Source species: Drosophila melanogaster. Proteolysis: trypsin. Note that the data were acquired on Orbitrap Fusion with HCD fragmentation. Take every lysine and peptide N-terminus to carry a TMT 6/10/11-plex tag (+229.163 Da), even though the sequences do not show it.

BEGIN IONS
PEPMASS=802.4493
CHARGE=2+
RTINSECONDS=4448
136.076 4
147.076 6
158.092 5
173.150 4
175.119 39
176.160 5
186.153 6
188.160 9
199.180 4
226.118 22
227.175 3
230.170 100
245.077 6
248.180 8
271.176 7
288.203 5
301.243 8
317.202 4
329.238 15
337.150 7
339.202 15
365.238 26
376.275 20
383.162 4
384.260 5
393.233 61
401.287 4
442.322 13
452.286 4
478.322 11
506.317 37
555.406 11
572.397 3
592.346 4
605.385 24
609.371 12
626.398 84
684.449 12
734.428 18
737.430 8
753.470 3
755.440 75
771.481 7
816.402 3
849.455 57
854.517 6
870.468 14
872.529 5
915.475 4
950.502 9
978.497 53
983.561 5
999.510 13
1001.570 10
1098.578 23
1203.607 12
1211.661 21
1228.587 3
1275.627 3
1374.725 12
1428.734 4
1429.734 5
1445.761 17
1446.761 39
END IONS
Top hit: YIVEDEPQLIR
Est. probability: 99%
Chemical formula: C70[13C]4H119N16[15N]O22; Share of listed intensity explained: 75%; Source protein: glutathione-specific gamma-glutamylcyclotransferase (Dmel\CG2540, Q9VYK7); Residues whose order the peaks leave open: P7-Q8
Assignments: 136.08 (Imm-Y); 158.09 (y1-NH3+); 175.12 (y1+); 199.18 (int. LI-CO); 226.12 (int. PQ); 227.18 (int. LI); 230.17 (intact tag); 245.08 (int. ED); 271.18 (y2-NH3+); 288.20 (y2+); 339.20 (int. PQL); 365.24 (a1+); 384.26 (y3-NH3+); 393.23 (b1+); 401.29 (y3+); 452.29 (int. PQLI); 478.32 (a2+); 506.32 (b2+); 605.39 (b3+); 609.37 (y5-NH3+); 626.40 (y5+); 734.43 (b4+); 737.43 (y6-H2O+); 755.44 (y6+); 849.46 (b5+); 870.47 (y7+); 950.50 (a6+); 978.50 (b6+); 999.51 (y8+); 1098.58 (y9+); 1203.61 (b8+); 1211.66 (y10+)